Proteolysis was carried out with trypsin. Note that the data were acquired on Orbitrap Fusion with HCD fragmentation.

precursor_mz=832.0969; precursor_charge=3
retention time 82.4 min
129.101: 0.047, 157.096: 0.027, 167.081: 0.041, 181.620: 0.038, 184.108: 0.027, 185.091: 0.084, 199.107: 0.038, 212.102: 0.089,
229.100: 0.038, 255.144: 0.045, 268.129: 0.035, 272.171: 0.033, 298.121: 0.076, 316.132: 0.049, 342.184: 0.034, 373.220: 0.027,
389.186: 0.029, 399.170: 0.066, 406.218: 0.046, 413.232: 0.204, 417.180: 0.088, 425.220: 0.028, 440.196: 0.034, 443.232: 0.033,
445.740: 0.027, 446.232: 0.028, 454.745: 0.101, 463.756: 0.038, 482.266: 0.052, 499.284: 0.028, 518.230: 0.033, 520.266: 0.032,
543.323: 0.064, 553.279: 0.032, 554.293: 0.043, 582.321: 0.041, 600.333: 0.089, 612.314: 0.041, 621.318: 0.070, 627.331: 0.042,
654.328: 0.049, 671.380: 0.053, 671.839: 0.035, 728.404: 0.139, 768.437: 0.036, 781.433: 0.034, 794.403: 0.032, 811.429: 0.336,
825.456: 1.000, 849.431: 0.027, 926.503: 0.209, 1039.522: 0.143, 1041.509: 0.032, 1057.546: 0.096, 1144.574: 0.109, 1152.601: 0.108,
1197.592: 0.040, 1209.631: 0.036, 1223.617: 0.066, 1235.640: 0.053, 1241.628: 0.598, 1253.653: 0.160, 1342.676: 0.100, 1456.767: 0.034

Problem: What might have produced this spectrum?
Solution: KEIQTPNPMLTPSMTPGGAGLTPR
Posterior probability: 99%
Competing matches: none

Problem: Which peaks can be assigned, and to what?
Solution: 825.456 = y9, 1241.628 = y13, 811.429 = b7, 926.503 = y10, 413.232 = y9++, 1253.653 = b11, 1039.522 = b9, 728.404 = y8, 1144.574 = y12, 1152.601 = b10, 454.745 = b8++, 1342.676 = y14, 1057.546 = y11, 600.333 = b5, 212.102 = PN internal, 417.180 = TPSM internal, 185.091 = PS internal, 298.121 = PSM-H2O internal, 621.318 = y13++, 1223.617 = y13-H2O, 543.323 = y5, 1235.640 = b11-H2O, 671.380 = y7, 654.328 = PNPMLT internal, 316.132 = PSM internal, 406.218 = b7++, 255.144 = y2-NH3, 627.331 = b11++, 167.081 = PS-H2O internal, 582.321 = b5-H2O, 612.314 = y13-H2O++, 463.756 = y10++, 199.107 = TP internal, 229.100 = PM internal, 671.839 = y14++, 342.184 = PML internal, 440.196 = PNPM internal, 443.232 = PMLT internal, 272.171 = y2, 794.403 = b7-NH3, 520.266 = b9++, 553.279 = PNPML internal, 446.232 = b8-NH3++, 499.284 = b4, 373.220 = y3, 157.096 = PS-CO internal, 445.740 = b8-H2O++, 184.108 = PN-CO internal

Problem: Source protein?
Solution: Cell division cycle 5-like protein (CDC5, P92948), residues 403 to 426; it is shared, with other genes numbering 1.

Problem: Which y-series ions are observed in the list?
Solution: y2, y3, y5, y7, y8, y9, y10, y11, y12, y13 and y14.

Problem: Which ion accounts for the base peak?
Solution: The peak at m/z 825.456 is the ion y9, which here means the last 9 residues (PGGAGLTPR), charge 1+.

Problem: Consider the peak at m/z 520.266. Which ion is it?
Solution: The signal at m/z 520.266 corresponds to b9++, namely the first 9 residues (KEIQTPNPM), charge 2+.